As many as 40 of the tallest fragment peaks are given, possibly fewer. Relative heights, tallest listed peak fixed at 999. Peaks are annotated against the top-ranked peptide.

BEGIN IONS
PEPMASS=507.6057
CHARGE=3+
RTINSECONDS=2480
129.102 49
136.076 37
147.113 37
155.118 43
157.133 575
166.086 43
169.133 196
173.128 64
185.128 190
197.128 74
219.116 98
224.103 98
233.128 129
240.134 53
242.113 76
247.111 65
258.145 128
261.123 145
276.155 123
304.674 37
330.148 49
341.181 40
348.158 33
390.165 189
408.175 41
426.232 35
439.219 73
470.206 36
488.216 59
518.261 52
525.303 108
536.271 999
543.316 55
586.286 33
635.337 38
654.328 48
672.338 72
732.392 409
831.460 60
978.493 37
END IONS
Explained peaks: 129.102: y1-H2O, 136.076: imm(Y), 147.113: y1, 157.133: a2, 169.133: int VP-CO, 185.128: b2, 197.128: int VP, 219.116: int VM(ox)-CO, 233.128: int PY-CO, 247.111: int VM(ox), 258.145: y2-H2O, 261.123: int PY, 276.155: y2, 330.148: int TVM(ox)-H2O, 348.158: int TVM(ox), 390.165: int PYE, 426.232: b5-H2O, 439.219: y3, 518.261: y4-H2O, 525.303: b6-H2O, 536.271: y4, 543.316: b6, 586.286: int PVPYE, 635.337: y5, 672.338: b7-H2O, 732.392: y6, 831.460: y7, 978.493: y8
Suggested sequence: ALGTTVM(ox)VPVPYEK
Certainty: 99%
Modified residues: oxidation on M7 | Elemental formula: C69H113N15O21S | Explained intensity: 87% | Bonds covered: 9 of 13

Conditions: Material from Homo sapiens was analysed. Digestion protease: trypsin. Peptide fragmentation: HCD.